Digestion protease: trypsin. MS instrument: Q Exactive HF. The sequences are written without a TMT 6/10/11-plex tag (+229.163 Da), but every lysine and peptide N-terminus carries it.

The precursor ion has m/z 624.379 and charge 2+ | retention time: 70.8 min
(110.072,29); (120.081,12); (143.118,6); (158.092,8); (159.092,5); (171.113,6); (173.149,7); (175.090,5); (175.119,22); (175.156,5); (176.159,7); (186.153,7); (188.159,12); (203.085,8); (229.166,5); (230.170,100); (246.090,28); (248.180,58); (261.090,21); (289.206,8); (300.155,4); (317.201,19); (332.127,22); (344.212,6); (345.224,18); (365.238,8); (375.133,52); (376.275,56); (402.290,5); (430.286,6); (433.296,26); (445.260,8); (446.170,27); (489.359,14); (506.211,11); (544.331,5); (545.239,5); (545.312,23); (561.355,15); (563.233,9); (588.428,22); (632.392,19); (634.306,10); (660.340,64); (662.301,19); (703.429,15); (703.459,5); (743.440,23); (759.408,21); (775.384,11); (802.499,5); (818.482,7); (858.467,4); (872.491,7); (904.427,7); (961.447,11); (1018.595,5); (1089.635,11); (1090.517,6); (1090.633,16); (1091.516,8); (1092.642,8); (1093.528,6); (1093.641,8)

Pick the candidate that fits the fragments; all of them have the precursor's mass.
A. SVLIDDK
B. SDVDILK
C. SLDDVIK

C

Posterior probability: 99%
Peak assignments:
- 230.170: tag ion
- 289.206: a(1)
- 317.201: b(1)
- 376.275: y(1)
- 402.290: a(2)
- 430.286: b(2)
- 489.359: y(2)
- 545.312: b(3)
- 588.428: y(3)
- 660.340: b(4)
- 703.459: y(4)
- 759.408: b(5)
- 818.482: y(5)
- 872.491: b(6)